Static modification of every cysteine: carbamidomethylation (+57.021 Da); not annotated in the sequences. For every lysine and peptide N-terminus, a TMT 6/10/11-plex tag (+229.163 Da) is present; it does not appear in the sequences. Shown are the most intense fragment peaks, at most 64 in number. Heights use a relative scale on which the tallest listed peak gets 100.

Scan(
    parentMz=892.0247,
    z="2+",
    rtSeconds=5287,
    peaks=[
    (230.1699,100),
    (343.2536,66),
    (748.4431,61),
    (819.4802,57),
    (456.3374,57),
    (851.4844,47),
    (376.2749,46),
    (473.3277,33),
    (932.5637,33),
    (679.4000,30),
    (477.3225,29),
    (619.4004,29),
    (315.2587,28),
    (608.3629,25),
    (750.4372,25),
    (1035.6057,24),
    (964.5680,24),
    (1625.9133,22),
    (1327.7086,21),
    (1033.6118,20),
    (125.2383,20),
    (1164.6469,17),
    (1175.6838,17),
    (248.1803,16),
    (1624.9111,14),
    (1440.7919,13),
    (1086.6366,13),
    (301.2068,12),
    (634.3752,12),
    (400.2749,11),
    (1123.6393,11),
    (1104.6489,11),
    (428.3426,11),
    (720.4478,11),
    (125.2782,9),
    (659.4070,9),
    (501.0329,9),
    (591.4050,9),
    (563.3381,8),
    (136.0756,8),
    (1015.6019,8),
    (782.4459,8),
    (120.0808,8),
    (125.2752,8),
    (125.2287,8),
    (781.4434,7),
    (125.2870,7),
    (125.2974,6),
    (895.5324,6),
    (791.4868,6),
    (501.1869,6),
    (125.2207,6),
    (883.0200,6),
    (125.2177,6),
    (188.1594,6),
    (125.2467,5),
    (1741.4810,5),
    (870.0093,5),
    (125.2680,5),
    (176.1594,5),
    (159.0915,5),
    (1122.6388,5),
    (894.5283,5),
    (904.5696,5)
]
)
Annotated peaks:
m/z 376.2749: y1 +K
m/z 477.3225: y2 +T
m/z 608.3629: y3 +M
m/z 679.4000: y4 +A
m/z 750.4372: y5 +A
m/z 851.4844: y6 +T
m/z 964.5680: y7 +I
m/z 1035.6057: y8 +A
m/z 1164.6469: y9 +E
m/z 1327.7086: y10 +Y
m/z 1440.7919: y11 +L
m/z 343.2536: b1 +L
m/z 456.3374: b2 +L
m/z 619.4004: b3 +Y
m/z 748.4431: b4 +E
m/z 819.4802: b5 +A
m/z 932.5637: b6 +I
m/z 1033.6118: b7 +T
m/z 1104.6489: b8 +A
m/z 1175.6838: b9 +A
m/z 1015.6019: b7-H2O
m/z 1086.6366: b8-H2O
m/z 315.2587: a1
m/z 428.3426: a2
m/z 591.4050: a3
m/z 720.4478: a4
m/z 791.4868: a5
m/z 904.5696: a6
m/z 883.0200: parent-H2O 2+
m/z 136.0756: Y immonium
m/z 230.1699: cleaved tag
Proposed peptide: LLYEAITAAMTK
Match confidence: very strong
Other possibilities: -
Modified residues: only the fixed ones
Elemental formula: C76[13C]8H141N15[15N]2O22S
Precursor error: -1.0 ppm
Intensity explained: 73%
Bond coverage: 11 of 11
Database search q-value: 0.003
Source protein: Apolipoprotein A-I (A0A8C4Z1V4)
Position in protein: 295-306
Protein's organism: Gadus morhua
Observed mass: 1782.035 Da
Termini: one end was not made by the enzyme

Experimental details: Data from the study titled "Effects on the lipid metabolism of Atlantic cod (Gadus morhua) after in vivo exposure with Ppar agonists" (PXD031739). The sample is from Gadus morhua. Sample conditions: material: liver. The digest was prepared with trypsin. MS2 spectra: HCD, acquired on Q Exactive.